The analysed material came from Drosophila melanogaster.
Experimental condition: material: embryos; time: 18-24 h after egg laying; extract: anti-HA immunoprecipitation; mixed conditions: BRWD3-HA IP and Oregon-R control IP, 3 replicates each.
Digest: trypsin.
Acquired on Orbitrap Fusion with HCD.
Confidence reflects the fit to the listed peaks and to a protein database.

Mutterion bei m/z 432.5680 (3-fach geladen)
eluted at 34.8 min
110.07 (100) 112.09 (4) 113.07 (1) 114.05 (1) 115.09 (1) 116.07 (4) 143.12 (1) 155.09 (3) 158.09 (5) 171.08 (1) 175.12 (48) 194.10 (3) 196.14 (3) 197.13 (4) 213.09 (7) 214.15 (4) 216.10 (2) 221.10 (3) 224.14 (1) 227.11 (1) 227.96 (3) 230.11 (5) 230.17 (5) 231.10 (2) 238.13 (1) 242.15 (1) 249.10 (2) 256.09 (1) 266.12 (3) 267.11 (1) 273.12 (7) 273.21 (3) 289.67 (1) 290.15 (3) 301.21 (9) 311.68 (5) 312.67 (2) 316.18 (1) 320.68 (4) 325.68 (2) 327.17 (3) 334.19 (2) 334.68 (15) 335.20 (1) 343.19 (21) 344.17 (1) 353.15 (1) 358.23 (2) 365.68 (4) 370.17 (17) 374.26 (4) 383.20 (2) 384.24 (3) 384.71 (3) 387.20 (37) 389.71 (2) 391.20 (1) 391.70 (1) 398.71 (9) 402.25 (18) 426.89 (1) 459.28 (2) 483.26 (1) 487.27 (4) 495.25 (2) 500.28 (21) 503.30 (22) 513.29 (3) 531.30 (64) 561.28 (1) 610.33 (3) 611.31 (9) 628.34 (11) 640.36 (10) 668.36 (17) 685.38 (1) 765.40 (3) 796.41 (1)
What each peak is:
175.12,y1
290.15,y2
387.20,y3
194.10,y3++
500.28,y4
628.34,y5
765.40,y6
383.20,y6++
301.21,b1
402.25,b2
531.30,b3
668.36,b4
334.68,b4++
796.41,b5
398.71,b5++
158.09,y1-NH3
273.12,y2-NH3
370.17,y3-NH3
483.26,y4-NH3
610.33,y5-H2O
611.31,y5-NH3
384.24,b2-H2O
513.29,b3-H2O
325.68,b4-H2O++
389.71,b5-H2O++
273.21,a1
374.26,a2
503.30,a3
640.36,a4
426.89,precursor-NH3+++
213.09,internal-PD
214.15,internal-QI-CO
231.10,internal-TE
238.13,internal-HQ-CO
242.15,internal-QI
249.10,internal-EH-H2O
266.12,internal-HQ
267.11,internal-EH
110.07,imm H
112.09,imm R-NH3
230.17,tag ion
Likeliest peptide: (tmt)-ATEHQIPDR
Confidence: almost certain
Modified residues: a TMT 6/10/11-plex tag on the N-terminus; Chemical formula: C52[13C]4H91N16[15N]O18; Calculated mass: 1294.6833 Da; Explained intensity: 83%; Cleavages seen: 8 of 8; Protein's organism: Drosophila melanogaster; Observed mass: 1294.682 Da; Termini: one end was not made by the enzyme; Residues whose order the peaks leave open: none